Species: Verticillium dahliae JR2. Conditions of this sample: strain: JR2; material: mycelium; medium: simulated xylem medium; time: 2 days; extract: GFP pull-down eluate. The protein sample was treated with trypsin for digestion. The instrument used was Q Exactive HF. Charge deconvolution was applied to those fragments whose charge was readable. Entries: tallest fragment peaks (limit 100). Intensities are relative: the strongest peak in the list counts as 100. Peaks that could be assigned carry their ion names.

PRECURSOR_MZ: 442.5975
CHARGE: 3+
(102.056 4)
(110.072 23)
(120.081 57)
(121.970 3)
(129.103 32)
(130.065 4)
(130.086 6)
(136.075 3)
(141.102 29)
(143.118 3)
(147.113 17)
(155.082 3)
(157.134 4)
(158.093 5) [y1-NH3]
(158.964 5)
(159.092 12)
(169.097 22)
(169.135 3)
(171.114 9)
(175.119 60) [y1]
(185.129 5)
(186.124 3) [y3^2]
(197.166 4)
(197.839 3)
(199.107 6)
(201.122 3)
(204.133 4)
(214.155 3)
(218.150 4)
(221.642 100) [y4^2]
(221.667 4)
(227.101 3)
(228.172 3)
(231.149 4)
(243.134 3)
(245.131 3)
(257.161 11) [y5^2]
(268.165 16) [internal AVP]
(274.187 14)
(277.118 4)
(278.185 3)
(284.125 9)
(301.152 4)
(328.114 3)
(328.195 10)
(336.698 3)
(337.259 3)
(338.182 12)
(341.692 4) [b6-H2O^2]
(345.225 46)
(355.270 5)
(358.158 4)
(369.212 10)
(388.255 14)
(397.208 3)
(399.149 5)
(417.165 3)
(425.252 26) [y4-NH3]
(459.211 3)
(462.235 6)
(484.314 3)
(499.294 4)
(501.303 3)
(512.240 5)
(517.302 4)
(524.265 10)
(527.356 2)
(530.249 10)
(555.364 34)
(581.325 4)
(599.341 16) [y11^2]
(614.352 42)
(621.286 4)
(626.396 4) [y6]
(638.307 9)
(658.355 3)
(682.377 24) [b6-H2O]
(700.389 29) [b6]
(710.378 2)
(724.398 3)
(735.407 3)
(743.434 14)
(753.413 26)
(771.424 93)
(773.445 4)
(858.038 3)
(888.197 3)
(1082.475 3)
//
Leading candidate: KLAQQMLAAVPR [0.30]
Observed mass: 1324.771 Da